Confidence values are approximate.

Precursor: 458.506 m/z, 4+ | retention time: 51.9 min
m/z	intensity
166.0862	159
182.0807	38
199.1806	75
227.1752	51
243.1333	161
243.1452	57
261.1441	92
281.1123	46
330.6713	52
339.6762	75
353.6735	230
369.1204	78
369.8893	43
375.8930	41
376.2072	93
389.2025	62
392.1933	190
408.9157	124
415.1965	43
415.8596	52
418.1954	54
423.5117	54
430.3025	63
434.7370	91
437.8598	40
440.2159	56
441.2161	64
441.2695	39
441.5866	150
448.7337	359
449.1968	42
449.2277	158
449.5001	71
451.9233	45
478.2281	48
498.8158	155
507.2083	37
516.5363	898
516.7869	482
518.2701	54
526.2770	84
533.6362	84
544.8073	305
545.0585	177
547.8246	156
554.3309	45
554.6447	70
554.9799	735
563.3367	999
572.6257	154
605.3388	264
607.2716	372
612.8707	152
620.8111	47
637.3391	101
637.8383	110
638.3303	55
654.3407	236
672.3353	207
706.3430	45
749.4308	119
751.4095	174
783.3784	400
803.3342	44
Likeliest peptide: KGYEEVEVPALKPKPF
How sure: very likely
Mods: none
Bond coverage: 5 of 15
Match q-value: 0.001
Residues the ladder does not order: K1-E4, V8-P15
Peak identities:
166.09 y1
353.67 b6^2+
375.89 y10^3+
408.92 y11^3+
418.20 b7^2+
478.23 b4
498.82 y9^2+
554.33 y10-18^2+
563.34 y10^2+
607.27 b5
612.87 y11^2+
706.34 b6

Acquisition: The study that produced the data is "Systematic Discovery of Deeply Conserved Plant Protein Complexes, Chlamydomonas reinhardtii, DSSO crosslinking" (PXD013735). The sample analysed here came from Chlamydomonas reinhardtii. Recorded for this sample: run type: fraction series; strain: UTEX 90; material: whole-cell native extract; treatment: DSSO crosslinking (0.5 mM, 1 hour); extract: size exclusion chromatography fraction of native extract; fraction: SEC fraction 14. The digestion used chymotrypsin. Tandem mass spectra were obtained on Orbitrap Fusion Lumos by means of CID fragmentation.